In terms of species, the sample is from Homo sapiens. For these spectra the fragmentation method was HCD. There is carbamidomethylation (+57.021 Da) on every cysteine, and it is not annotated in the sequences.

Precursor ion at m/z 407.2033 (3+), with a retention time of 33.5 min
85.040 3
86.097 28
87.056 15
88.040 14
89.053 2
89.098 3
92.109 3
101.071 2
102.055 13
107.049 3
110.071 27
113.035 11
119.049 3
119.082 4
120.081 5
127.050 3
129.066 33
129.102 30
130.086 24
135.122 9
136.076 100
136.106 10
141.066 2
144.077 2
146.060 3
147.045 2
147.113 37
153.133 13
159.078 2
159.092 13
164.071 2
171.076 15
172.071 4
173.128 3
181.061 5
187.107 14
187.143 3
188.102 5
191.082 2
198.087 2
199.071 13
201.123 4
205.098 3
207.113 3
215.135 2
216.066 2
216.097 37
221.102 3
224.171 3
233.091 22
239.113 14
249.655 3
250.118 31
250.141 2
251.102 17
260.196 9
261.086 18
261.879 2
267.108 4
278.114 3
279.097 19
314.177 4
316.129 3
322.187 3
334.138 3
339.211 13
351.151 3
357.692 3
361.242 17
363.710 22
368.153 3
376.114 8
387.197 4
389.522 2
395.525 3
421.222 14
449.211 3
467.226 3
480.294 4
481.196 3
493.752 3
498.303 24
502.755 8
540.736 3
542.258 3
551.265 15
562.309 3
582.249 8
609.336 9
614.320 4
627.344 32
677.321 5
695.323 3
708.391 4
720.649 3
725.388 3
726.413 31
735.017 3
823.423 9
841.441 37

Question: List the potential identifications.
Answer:
1) TNYDVEHTIK, probability 99%

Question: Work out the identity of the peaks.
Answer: imm(Y) at 136.076 | y1+ at 147.113 | b2+ at 216.097 | y7+ at 841.441 | y5+ at 627.344 | int NY-CO at 250.118 | y6+ at 726.413 | y1-H2O+ at 129.102 | imm(L/I) at 86.097 | imm(H) at 110.071 | y1-NH3+ at 130.086 | y4+ at 498.303 | y6++ at 363.710 | int YD at 279.097 | int YD-CO at 251.102 | y3+ at 361.242 | y9-NH3++ at 551.265 | imm(N) at 87.056 | int HT at 239.113 | y7++ at 421.222 | imm(D) at 88.040 | b2-NH3+ at 199.071 | imm(E) at 102.055 | y2+ at 260.196 | y7-H2O+ at 823.423 | y5-H2O+ at 609.336 | y8++ at 502.755 | a2+ at 188.102 | y5++ at 314.177 | y4-H2O+ at 480.294 | int EH at 267.108 | int VEHT at 467.226 | int HT-H2O at 221.102 | y8-H2O++ at 493.752 | int NY at 278.114 | y4++ at 249.655 | int EHT at 368.153 | b2-H2O+ at 198.087